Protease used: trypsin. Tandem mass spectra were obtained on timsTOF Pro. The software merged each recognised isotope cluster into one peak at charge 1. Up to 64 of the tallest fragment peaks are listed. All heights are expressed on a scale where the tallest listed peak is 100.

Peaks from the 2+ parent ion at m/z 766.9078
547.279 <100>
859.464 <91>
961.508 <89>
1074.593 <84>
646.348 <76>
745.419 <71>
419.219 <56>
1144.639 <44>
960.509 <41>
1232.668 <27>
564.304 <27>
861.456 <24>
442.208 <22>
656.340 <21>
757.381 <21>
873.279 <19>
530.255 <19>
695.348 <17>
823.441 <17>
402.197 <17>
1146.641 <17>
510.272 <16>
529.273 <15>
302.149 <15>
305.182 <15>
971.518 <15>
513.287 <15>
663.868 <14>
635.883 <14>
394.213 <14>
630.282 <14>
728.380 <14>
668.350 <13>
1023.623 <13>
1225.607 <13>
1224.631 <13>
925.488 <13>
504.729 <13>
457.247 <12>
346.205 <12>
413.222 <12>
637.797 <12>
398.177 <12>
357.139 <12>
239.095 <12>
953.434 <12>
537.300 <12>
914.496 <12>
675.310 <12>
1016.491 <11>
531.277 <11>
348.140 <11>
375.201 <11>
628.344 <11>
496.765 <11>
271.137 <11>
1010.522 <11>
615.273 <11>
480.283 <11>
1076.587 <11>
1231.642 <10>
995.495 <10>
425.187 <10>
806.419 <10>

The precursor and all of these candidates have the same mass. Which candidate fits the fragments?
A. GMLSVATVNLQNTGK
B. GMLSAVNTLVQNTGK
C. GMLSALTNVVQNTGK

C fits best.

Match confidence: confident
Peak labels: 302.15 (b3), 305.18 (y3), 402.20 (y4-NH3), 419.22 (y4), 442.21 (b5-H2O), 529.27 (y5-H2O), 530.26 (y5-NH3), 537.30 (y10++), 547.28 (y5), 564.30 (y11-NH3++), 628.34 (y6-H2O), 646.35 (y6), 656.34 (b7-H2O), 663.87 (y13-H2O++), 728.38 (y7-NH3), 745.42 (y7), 859.46 (y8), 960.51 (y9), 1144.64 (y11), 1231.64 (y12)